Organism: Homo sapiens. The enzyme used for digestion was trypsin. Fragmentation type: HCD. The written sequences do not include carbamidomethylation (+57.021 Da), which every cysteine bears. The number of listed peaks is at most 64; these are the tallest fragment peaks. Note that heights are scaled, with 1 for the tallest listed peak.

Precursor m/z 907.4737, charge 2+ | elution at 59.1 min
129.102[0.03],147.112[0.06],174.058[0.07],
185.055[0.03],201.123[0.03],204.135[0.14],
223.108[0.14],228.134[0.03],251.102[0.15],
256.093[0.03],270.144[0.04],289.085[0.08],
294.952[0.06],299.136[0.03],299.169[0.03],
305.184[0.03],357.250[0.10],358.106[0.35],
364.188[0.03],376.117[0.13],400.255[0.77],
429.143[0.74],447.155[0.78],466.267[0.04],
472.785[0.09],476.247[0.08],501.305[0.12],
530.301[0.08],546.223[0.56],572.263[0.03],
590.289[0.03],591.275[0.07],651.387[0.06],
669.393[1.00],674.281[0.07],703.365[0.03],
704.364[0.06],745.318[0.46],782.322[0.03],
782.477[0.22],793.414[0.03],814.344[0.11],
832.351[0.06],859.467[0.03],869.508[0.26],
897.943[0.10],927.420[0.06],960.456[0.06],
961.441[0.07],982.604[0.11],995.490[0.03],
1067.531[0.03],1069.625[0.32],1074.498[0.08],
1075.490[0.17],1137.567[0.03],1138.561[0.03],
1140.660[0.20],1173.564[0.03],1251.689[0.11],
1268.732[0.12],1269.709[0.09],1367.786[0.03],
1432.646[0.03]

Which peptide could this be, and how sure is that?
[Acetyl]-MDSAVQASLSLPATPVGK
Chance of being right: 99%

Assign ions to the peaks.
129.102 y1-H2O
147.112 y1
174.058 b1
201.123 internal SL
204.135 y2
228.134 internal VQ
270.144 internal PAT
289.085 b2
299.169 internal AVQ
358.106 b3-H2O
376.117 b3
400.255 y4
429.143 b4-H2O
447.155 b4
466.267 internal PATPV
501.305 y5
546.223 b5
651.387 y7-H2O
669.393 y7
674.281 b6
745.318 b7
782.477 y8
814.344 b8-H2O
832.351 b8
869.508 y9
927.420 b9-H2O
1069.625 y11
1140.660 y12
1251.689 y13-NH3
1268.732 y13
1367.786 y14

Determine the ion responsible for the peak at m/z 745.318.
The peak at m/z 745.318 comes from b7, that is, the first 7 residues (MDSAVQA), charge 1+.

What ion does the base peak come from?
mz=669.393; ion=y7; description=the last 7 residues (PATPVGK), charge 1+

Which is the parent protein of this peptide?
Nuclear distribution protein nudE-like 1 (NDEL1, Q9GZM8), residues 206 to 223.